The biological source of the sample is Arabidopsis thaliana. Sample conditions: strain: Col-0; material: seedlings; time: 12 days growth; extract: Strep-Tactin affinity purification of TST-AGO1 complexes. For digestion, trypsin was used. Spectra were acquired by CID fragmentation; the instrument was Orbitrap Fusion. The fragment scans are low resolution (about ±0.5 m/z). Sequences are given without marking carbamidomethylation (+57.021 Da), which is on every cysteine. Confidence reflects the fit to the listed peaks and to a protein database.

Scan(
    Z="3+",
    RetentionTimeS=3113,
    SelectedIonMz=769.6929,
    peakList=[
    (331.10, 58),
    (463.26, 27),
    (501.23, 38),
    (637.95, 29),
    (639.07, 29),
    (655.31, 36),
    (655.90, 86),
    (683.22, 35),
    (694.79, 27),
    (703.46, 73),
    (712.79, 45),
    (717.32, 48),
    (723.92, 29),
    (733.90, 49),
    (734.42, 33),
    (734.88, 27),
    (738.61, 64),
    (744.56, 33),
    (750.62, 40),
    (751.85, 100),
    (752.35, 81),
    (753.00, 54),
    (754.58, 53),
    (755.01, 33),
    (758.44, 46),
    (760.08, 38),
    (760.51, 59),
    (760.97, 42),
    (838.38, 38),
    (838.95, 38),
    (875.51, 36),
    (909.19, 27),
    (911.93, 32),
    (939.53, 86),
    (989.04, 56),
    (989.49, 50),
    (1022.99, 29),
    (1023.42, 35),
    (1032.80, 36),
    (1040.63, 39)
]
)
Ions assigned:
y3 +SPK	331.10
y5 +AV	501.23
y7 +AM	703.46
y9 +TA	875.51
y19^2	911.93
b19^2	838.38
b21^2 +MA	939.53
b22^2 +V	989.04
b23^2 +S	1032.80
Interpretation: AEAAAAGGGNVFDEGDTAAMAVSPK
Probability correct: 0.90
Competing matches: nothing close
Precursor error: +3.6 ppm | Share of listed intensity explained: 25% | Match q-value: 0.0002 | Observed mass: 2306.057 Da | Stretches of unproven order: A1-A6, G7-D16, T17-A18, P24-K25